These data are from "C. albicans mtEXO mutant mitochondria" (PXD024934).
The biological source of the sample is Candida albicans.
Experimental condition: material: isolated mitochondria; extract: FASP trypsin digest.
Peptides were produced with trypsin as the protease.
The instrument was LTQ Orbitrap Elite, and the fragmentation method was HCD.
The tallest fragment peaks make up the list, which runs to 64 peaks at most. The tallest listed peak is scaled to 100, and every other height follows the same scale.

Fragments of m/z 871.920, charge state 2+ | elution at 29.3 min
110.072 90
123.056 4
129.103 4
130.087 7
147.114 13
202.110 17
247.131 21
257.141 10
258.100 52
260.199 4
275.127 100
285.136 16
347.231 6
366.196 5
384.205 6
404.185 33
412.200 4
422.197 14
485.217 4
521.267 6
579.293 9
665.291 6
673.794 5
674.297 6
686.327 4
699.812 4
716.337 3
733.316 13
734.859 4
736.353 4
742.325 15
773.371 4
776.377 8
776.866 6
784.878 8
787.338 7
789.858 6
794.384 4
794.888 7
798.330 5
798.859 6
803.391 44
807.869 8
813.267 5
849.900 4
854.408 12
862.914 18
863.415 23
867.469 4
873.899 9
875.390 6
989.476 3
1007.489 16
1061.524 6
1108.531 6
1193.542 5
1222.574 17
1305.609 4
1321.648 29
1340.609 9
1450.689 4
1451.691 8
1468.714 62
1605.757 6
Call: HHFVNTPHSTSESIK + a sodium ion in place of a proton (+21.982 Da) (site open) (confidence 0.90)
Measured neutral mass: 1741.825 Da
Peak identities:
110.072 → imm(H)
129.103 → y1-18
130.087 → y1-17
147.114 → y1
247.131 → a2
257.141 → int HF-28
260.199 → y2
275.127 → b2
285.136 → int HF
347.231 → y3
384.205 → int HFV
404.185 → b3-18
422.197 → b3
521.267 → b4
733.316 → b13-18^2
734.859 → y13^2
736.353 → b6
742.325 → b13^2
773.371 → y7
789.858 → b14-18^2
794.384 → y14-18^2
794.888 → y14-18^2 M+1
803.391 → y14^2
862.914 → precursor-18^2
863.415 → precursor-17^2
989.476 → y9-18
1007.489 → y9
1108.531 → y10
1222.574 → y11
1321.648 → y12
1451.691 → y13-17
1468.714 → y13